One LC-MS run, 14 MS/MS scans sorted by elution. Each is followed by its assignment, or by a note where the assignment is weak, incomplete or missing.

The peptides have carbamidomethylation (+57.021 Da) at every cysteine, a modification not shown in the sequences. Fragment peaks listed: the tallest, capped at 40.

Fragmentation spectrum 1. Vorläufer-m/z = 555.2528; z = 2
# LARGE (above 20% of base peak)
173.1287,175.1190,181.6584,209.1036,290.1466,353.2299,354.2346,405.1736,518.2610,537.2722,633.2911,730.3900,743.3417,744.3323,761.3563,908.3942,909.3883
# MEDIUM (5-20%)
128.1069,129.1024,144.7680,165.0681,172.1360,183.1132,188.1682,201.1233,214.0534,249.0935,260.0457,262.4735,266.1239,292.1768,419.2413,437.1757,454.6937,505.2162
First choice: none found
Observed mass: 1108.491 Da

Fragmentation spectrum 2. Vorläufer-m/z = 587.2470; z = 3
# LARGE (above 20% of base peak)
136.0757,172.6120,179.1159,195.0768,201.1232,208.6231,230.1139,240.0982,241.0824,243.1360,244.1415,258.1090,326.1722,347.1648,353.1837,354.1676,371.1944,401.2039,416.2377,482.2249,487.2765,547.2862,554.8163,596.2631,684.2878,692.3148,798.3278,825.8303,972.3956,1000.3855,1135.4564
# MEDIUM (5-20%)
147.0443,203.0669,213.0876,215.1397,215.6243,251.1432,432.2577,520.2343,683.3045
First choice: no reliable match
Observed mass: 1758.719 Da

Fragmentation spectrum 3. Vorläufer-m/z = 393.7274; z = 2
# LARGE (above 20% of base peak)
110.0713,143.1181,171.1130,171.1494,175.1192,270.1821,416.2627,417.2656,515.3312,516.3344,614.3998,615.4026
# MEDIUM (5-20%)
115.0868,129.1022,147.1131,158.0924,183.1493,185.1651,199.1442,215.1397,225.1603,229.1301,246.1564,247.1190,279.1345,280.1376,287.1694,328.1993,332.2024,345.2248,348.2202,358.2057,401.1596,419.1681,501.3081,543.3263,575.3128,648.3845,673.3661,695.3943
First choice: LGVGDLGR
Assignment confidence: weak
Not ruled out: DGLLAAAR [very weak]
Observed mass: 785.440 Da
Peak labels, taking the likeliest candidate:
143.1181: a2
158.0924: y1-NH3
171.1130: b2
175.1192: y1
270.1821: b3
328.1993: y3-NH3
345.2248: y3
673.3661: y7

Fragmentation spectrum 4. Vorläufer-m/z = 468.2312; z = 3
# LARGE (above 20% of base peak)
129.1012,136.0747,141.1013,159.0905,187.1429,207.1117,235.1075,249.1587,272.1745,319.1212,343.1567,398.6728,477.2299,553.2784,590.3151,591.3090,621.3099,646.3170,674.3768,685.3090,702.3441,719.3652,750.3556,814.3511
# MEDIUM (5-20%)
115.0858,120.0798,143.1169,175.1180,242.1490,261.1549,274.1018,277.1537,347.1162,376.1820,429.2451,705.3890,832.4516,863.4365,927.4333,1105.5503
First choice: AAVAYLEPHM[+15.9949]ER
Assignment confidence: strong
Not ruled out: none
Precursor error: +0.5 ppm
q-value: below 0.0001
Observed mass: 1401.672 Da
Residues the ladder does not order: A1-V3, A4-Y5, P8-E11
Peak labels:
115.0858: a2
136.0747: Y immonium
175.1180: y1
242.1490: b3
343.1567: y5++
398.6728: y6-H2O++
477.2299: int. AYLE
621.3099: y5-CH4SO
685.3090: y5
750.3556: y6-CH4SO
814.3511: y6
863.4365: y7-CH4SO
927.4333: y7
Likely interfering peptide: IWGDTLQSNKDK [z=3] - y5 591.3090, y6 719.3652, y7 832.4516, y10 1105.5503

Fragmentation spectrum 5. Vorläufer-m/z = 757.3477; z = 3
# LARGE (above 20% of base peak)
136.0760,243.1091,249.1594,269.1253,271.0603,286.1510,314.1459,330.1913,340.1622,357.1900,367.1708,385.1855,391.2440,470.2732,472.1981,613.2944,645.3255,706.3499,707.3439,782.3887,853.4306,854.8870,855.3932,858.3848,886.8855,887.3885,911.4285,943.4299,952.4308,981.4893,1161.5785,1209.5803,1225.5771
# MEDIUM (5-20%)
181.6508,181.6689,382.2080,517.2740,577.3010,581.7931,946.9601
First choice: AGGGAALGGGGMGMPM[+15.9949]GAAHQGQGGAK
Assignment confidence: strong
Not ruled out: none
Precursor error: +2.7 ppm
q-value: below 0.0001
Observed mass: 2269.021 Da
Residues the ladder does not order: A1-G4, G9-M14, P15-M16, G17-A18, G22-K27
Peak labels:
243.1091: b4
286.1510: a5
314.1459: b5
357.1900: a6
367.1708: b6-H2O
385.1855: b6
517.2740: y6
613.2944: y13++
645.3255: y7
782.3887: y8
853.4306: y9
854.8870: y20-CH4SO++
855.3932: y20-CH4SO++ isotope
858.3848: y19++
886.8855: y20++
887.3885: y20++ isotope
911.4285: y21-CH4SO++
943.4299: y21++
981.4893: y11
1161.5785: y13-CH4SO
1225.5771: y13

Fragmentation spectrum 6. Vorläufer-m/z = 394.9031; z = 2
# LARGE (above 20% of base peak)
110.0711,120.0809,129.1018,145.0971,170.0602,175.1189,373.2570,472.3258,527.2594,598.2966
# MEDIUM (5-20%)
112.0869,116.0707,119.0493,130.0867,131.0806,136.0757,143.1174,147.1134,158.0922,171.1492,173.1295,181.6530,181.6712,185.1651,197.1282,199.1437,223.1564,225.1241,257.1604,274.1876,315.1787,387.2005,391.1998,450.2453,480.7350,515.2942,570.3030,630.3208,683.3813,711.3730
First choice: unassigned
Observed mass: 787.792 Da

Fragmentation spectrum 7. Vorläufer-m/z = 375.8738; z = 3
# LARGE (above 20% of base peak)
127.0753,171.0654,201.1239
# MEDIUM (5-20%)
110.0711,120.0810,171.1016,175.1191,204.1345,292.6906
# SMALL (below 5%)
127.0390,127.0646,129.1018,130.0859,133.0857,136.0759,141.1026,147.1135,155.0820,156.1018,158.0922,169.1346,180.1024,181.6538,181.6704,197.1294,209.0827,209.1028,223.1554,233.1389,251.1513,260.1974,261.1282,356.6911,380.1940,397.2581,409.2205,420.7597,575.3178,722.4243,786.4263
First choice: unassigned
Observed mass: 1124.600 Da

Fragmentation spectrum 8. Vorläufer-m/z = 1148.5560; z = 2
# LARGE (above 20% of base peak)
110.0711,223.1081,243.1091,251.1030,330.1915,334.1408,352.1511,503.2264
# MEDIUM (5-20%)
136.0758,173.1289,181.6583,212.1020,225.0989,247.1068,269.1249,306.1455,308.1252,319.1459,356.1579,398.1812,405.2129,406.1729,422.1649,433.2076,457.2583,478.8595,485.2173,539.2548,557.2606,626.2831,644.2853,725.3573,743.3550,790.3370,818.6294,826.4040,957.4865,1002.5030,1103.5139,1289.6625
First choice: no confident match
Observed mass: 2295.097 Da

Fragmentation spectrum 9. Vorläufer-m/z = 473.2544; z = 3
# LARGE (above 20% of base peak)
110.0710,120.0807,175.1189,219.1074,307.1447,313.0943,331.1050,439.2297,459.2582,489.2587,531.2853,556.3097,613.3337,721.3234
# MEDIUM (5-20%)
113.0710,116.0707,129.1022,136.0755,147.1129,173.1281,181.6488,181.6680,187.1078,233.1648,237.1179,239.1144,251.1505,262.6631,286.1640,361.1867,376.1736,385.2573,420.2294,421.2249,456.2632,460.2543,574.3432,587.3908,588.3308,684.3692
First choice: GMTNAISVLAVADR
Assignment confidence: strong
Not ruled out: none
Precursor error: +1.3 ppm
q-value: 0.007
Observed mass: 1416.741 Da
Residues the ladder does not order: G1-L9, A12-D13
Peak labels:
175.1189: y1
361.1867: y3
460.2543: y4
531.2853: y5
556.3097: y11-NH3++

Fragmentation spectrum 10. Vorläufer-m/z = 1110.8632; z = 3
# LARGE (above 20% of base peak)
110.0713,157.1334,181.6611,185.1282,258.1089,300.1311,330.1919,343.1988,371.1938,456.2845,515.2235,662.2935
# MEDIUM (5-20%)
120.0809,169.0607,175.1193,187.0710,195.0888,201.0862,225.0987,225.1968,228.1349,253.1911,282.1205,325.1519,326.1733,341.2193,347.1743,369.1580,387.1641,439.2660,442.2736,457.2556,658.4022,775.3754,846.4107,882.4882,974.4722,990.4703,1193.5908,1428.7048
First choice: LAEGLVQAAALM[+15.9949]EGHEADSQTAFQALFGASHGS
Assignment confidence: strong
Not ruled out: none
Precursor error: +1.7 ppm
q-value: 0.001
Observed mass: 3329.568 Da
Residues the ladder does not order: L1-A2, E3-G4, L5-F23, G28-A29, H31-S33
Peak labels:
110.0713: H immonium
120.0809: F immonium
157.1334: a2
169.0607: int. EG-H2O
185.1282: b2
187.0710: int. EG
195.0888: int. GH
201.0862: int. AE
225.0987: int. SH
228.1349: int. VQ
258.1089: int. AEG
282.1205: y3-H2O
300.1311: y3
341.2193: int. LVQ
343.1988: a4
347.1743: int. AFQ
369.1580: y4-H2O
371.1938: b4
387.1641: y4
515.2235: y6
662.2935: y7
775.3754: y8
846.4107: y9
974.4722: y10

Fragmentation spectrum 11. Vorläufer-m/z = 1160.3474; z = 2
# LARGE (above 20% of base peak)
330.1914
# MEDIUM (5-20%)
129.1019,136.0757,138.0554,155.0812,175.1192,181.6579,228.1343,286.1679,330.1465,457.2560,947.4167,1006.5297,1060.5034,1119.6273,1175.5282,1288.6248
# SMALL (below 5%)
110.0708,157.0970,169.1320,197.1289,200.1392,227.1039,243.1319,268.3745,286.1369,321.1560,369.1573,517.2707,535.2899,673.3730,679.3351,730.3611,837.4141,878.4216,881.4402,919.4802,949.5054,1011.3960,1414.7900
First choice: no confident match
Observed mass: 2318.680 Da

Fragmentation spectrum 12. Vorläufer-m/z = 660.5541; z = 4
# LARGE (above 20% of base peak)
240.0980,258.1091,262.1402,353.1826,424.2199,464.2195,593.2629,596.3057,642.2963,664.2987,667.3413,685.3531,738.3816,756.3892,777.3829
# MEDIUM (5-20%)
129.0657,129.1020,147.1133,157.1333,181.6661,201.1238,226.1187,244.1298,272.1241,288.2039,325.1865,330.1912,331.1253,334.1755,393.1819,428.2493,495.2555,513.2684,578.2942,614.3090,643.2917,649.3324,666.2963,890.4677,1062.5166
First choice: not identified
Observed mass: 2638.187 Da

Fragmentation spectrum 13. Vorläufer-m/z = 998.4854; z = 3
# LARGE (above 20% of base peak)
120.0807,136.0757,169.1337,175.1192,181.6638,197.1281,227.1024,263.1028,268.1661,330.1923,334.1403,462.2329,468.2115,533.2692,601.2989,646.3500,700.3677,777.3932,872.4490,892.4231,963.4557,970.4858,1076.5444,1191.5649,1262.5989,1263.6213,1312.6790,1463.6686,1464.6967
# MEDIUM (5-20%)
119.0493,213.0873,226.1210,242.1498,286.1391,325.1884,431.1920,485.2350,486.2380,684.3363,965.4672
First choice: no reliable match
Observed mass: 2992.434 Da
Part of the spectrum fits: FDAPVAVAADNLIMTGGSADLADMIAGTER [z=3] - y1 175.1192, b2 263.1028, b3 334.1403, b4 431.1920, y4 462.2329, y5 533.2692, b6 601.2989, y6 646.3500, b7 700.3677, y7 777.3932, y8 892.4231, y9 963.4557, y10 1076.5444, y11 1191.5649, y12 1262.5989

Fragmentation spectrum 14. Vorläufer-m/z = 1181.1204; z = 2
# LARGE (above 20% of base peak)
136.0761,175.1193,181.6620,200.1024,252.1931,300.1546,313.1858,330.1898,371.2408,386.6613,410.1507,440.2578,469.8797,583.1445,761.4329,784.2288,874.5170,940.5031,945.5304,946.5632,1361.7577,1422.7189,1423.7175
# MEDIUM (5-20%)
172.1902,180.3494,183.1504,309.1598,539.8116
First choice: AQIVEADLVSCMVALPTQLFR
Assignment confidence: strong
Not ruled out: none
Precursor error: +1.3 ppm
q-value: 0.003
Observed mass: 2360.226 Da
Residues the ladder does not order: A1-Q2, V4-V9, S10-A14, P16-F20
Peak labels:
175.1193: y1
200.1024: b2
300.1546: int. VEA
313.1858: b3
761.4329: y6
874.5170: y7
1422.7189: y12
1423.7175: y12 isotope

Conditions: Sample organism: Mycobacterium tuberculosis H37Rv. The protease here was trypsin. Tandem mass spectra were obtained on Orbitrap Eclipse.